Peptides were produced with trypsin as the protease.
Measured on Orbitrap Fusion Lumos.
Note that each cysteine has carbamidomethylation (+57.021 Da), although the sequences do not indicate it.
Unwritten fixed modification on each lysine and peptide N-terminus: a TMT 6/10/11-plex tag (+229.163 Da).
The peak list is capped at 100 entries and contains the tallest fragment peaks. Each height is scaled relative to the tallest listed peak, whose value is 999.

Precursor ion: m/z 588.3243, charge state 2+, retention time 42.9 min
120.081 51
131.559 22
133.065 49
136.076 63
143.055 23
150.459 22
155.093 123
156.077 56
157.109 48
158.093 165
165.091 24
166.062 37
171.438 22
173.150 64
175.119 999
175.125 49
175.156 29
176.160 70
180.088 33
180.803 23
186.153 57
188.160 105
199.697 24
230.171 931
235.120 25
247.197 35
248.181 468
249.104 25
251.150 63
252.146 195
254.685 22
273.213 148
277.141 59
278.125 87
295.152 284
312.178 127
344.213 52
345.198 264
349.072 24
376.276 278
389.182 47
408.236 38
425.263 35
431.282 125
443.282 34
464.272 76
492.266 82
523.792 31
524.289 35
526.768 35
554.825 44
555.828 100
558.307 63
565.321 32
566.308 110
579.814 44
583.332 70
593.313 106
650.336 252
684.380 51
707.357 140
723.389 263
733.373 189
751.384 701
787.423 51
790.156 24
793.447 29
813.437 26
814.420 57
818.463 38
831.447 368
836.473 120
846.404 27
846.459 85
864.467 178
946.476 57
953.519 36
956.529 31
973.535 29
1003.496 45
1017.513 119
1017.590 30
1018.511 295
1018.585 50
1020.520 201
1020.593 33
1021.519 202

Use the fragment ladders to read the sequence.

For precursor m/z 588.3243 and charge 2+: neutral mass 1174.634 Da.

y-ion series, C-terminus onward, starting at 19.018 (water plus a proton):
y1 175.119: +156.101 = R
y2 312.178: +137.059 = H
y3 425.263: +113.085 = L/I
y5 583.332: +158.069 = a gap that may be A + S, or G + T (this step gives no order)
y6 684.380: +101.048 = T
y7 831.447: +147.067 = F
From: last y ion; to: whole peptide (MH+); difference: 344.19 = D with the terminal +229.16

Reading the b ions from the N-terminus, with a proton (1.007) as the start:
b1 345.198: +344.191 = D with the terminal +229.16
b2 492.266: +147.068 = F
b3 593.313: +101.047 = T
b4 650.336: +57.023 = G
b5 751.384: +101.048 = T
b6 864.467: +113.083 = L/I
What is left from the last b ion to MH+ less water: 293.16 = a gap that may be H + R (this step gives no order)

This spectrum was matched to DFTGTIHR, which has a computed mass of 1174.630 Da. The ladders do not distinguish L from I.

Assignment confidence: 99%
Interpreted peaks:
m/z 120.081: imm(F)
m/z 157.109: y1-H2O
m/z 158.093: y1-NH3
m/z 175.119: y1
m/z 230.171: whole tag
m/z 251.150: int(IH)
m/z 295.152: y2-NH3
m/z 312.178: y2
m/z 345.198: b1
m/z 408.236: y3-NH3
m/z 425.263: y3
m/z 464.272: a2
m/z 492.266: b2
m/z 565.321: a3
m/z 566.308: y5-NH3
m/z 579.814: precursor-NH3 2+
m/z 583.332: y5
m/z 593.313: b3
m/z 650.336: b4
m/z 684.380: y6
m/z 723.389: a5
m/z 733.373: b5-H2O
m/z 751.384: b5
m/z 813.437: y7-H2O
m/z 814.420: y7-NH3
m/z 831.447: y7
m/z 836.473: a6
m/z 846.459: b6-H2O
m/z 864.467: b6